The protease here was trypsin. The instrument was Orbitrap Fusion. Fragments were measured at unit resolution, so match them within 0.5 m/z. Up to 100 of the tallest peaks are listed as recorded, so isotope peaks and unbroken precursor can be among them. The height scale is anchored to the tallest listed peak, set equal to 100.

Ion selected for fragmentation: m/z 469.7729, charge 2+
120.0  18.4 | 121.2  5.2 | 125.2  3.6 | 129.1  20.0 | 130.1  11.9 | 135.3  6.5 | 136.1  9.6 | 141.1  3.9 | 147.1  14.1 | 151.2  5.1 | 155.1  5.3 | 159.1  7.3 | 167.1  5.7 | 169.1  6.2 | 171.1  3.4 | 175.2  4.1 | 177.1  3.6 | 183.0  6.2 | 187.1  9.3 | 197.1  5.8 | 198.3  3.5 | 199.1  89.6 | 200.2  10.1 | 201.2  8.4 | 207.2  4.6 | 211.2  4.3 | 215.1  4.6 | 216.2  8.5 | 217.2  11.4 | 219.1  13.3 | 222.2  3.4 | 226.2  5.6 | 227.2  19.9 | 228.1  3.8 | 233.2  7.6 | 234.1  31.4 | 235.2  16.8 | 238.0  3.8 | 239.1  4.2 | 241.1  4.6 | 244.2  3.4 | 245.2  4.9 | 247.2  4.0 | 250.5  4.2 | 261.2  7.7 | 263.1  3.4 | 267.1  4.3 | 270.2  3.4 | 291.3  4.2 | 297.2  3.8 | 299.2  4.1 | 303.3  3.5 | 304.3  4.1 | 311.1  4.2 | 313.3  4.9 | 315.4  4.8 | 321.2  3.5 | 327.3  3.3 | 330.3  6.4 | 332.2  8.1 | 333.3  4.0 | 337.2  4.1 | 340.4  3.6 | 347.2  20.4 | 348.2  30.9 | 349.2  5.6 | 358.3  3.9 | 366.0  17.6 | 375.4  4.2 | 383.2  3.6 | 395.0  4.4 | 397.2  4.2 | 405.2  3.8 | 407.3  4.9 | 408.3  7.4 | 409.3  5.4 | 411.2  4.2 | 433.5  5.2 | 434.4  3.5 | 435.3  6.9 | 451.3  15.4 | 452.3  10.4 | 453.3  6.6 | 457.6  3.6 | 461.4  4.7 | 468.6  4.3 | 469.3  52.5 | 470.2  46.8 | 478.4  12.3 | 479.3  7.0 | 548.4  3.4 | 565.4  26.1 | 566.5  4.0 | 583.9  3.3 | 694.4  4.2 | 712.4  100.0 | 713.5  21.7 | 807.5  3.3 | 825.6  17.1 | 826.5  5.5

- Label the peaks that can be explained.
  147.1 [y1+] | 234.1 [y2+] | 347.2 [y3+] | 478.4 [y4+] | 565.4 [y5+] | 712.4 [y6+] | 825.6 [y7+] | 227.2 [b2+] | 129.1 [y1-H2O+] | 216.2 [y2-H2O+] | 217.2 [y2-NH3+] | 330.3 [y3-NH3+] | 694.4 [y6-H2O+] | 807.5 [y7-H2O+] | 199.1 [a2+] | 120.0 [imm(F)] | 566.5 [y5+ isotope] | 713.5 [y6+ isotope] | 826.5 [y7+ isotope]

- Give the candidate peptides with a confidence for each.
  IIFSMLSK, 99%

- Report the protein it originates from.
  Uncharacterized protein BU473 (BU473, P57545), residues 58 to 65.

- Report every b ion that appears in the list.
  b2.

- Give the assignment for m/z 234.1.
  The ion observed at m/z 234.1 is y2+. It represents the last 2 residues (SK), charge 1+.

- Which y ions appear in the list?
  y1, y2, y3, y4, y5, y6 and y7.